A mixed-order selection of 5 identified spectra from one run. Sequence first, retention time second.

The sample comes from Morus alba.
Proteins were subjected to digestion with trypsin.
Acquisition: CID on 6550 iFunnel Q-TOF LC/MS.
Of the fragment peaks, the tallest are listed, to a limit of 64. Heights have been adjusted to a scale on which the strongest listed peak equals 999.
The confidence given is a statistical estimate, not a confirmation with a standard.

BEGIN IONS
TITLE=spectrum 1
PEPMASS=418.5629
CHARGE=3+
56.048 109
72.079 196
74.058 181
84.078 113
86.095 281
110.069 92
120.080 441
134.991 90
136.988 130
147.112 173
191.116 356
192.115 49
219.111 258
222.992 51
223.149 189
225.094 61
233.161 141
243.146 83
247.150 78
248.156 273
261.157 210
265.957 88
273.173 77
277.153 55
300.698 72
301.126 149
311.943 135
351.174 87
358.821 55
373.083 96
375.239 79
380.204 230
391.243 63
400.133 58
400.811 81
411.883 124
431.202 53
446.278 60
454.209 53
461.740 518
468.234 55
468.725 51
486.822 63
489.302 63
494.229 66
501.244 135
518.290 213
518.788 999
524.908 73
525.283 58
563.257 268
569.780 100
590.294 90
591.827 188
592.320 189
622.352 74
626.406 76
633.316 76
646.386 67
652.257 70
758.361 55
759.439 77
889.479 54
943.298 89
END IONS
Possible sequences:
- AFIYHNFLTK - 0.99
Ion assignments:
86.095  imm L/I
110.069  imm H
120.080  imm F
147.112  y(1)
191.116  a(2)
219.111  b(2)
248.156  y(2)
380.204  y(6)(2+)
461.740  y(7)(2+)
518.290  y(8)(2+)
591.827  y(9)(2+)
622.352  y(5)
Recorded at 55.8 min

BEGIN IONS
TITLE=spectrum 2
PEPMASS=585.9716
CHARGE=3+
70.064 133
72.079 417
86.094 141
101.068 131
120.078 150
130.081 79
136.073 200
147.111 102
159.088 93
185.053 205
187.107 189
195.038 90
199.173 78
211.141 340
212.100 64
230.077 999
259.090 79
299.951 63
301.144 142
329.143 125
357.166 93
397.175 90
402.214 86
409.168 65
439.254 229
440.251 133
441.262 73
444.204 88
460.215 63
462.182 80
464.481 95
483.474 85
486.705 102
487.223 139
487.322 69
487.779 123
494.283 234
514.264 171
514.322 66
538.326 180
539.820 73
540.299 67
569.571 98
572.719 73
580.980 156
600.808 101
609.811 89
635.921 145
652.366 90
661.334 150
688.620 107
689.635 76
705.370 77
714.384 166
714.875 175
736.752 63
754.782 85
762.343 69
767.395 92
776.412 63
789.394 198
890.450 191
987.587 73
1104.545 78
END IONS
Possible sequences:
- DNVPLIDVTQFGYFK - 0.99
Ion assignments:
70.064  imm P
72.079  imm V
86.094  imm L/I
120.078  imm F
136.073  imm Y
147.111  y(1)
230.077  b(2)
329.143  b(3)
409.168  b(4)-NH3
439.254  internal PLID
514.264  y(4)
538.326  internal PLIDV
600.808  y(10)-NH3(2+)
652.366  b(6)
661.334  y(5)
705.370  y(12)-H2O(2+)
714.384  y(12)(2+)
767.395  b(7)
789.394  y(6)
890.450  y(7)
1104.545  y(9)
Recorded at 90.5 min

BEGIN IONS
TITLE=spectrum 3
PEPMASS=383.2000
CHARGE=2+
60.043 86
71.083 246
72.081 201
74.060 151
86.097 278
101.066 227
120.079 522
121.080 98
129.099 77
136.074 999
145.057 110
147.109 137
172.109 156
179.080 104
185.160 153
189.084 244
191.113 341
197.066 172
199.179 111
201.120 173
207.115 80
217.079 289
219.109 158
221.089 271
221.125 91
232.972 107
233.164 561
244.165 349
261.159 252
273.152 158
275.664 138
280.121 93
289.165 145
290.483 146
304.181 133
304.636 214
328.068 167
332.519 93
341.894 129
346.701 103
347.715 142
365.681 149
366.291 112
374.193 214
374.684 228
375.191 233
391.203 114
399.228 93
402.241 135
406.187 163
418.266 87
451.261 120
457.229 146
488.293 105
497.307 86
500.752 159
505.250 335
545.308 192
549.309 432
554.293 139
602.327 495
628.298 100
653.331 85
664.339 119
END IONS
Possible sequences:
- YGGIMPK - 0.90
Ion assignments:
86.097  imm L/I
136.074  imm Y
221.089  b(2)
244.165  y(2)
374.193  prec-H2O(2+)
374.684  prec-NH3(2+)
391.203  b(4)
488.293  y(4)
545.308  y(5)
602.327  y(6)
Recorded at 26.2 min

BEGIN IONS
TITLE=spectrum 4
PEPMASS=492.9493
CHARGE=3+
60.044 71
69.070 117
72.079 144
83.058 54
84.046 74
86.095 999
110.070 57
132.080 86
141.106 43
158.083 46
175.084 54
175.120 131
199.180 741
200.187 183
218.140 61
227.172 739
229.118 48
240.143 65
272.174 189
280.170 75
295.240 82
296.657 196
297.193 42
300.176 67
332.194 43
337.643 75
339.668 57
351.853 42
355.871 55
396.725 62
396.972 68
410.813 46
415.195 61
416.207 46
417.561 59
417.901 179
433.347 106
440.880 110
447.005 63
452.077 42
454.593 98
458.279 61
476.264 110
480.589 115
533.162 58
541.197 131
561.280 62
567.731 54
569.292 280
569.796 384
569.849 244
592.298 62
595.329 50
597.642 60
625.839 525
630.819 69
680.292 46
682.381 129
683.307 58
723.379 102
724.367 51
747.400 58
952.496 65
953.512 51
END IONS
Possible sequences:
- LIIWDLQHSVPR - 0.99
Ion assignments:
60.044  imm S
72.079  imm V
84.046  imm Q-NH3
86.095  imm L/I
110.070  imm H
175.120  y(1)
199.180  a(2)
227.172  b(2)
229.118  internal DL
272.174  y(2)
417.561  y(10)(3+)
458.279  y(4)
476.264  y(8)(2+)
569.292  y(9)(2+)
569.796  y(9)(2+) iso1
595.329  y(5)
625.839  y(10)(2+)
682.381  y(11)(2+)
723.379  y(6)
Recorded at 70.3 min

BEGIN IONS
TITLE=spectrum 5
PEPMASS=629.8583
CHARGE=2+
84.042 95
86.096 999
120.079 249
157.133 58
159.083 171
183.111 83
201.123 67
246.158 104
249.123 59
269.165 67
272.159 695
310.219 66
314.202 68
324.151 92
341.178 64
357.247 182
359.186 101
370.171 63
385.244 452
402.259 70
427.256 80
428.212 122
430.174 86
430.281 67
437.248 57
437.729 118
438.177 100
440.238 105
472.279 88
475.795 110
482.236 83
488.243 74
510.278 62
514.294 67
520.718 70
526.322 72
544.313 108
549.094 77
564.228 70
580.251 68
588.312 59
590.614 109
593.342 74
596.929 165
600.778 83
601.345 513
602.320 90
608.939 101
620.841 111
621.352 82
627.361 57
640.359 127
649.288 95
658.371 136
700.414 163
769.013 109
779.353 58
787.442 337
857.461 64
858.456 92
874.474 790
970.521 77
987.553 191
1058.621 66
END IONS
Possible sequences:
- TGLISSVGNLAAR - 0.99
Ion assignments:
86.096  imm L/I
183.111  internal IS-H2O
201.123  internal IS
246.158  y(2)
272.159  b(3)
357.247  a(4)
385.244  b(4)
430.281  y(4)
472.279  b(5)
544.313  y(5)
601.345  y(6)
621.352  prec-NH3(2+)
640.359  b(7)-H2O
658.371  b(7)
700.414  y(7)
787.442  y(8)
857.461  y(9)-NH3
874.474  y(9)
970.521  y(10)-NH3
987.553  y(10)
Recorded at 57.0 min